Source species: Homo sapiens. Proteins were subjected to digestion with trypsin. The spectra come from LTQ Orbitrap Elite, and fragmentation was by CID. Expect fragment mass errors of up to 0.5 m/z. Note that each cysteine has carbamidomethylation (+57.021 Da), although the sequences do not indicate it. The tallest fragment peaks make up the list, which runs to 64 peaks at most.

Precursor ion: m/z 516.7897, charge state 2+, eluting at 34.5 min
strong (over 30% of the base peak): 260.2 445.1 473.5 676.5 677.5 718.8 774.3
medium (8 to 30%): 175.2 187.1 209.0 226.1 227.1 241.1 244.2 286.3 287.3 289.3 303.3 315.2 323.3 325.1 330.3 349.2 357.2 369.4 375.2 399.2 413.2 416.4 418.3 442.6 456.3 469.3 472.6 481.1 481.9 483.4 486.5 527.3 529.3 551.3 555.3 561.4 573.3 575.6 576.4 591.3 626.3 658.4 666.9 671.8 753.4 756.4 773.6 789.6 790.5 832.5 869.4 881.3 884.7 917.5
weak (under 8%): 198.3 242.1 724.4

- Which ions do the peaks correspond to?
  260.2  y2+
375.2  y3+
529.3  y5+
676.5  y6+
789.6  y7+
917.5  y8+
244.2  b2+
357.2  b3+
561.4  b5+
658.4  b6+
773.6  b7+
226.1  b2-H2O+
227.1  b2-NH3+
756.4  b7-NH3+
869.4  b8-NH3+
790.5  y7+ iso1

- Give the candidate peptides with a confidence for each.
  1. DKLFGPDLK (very strong)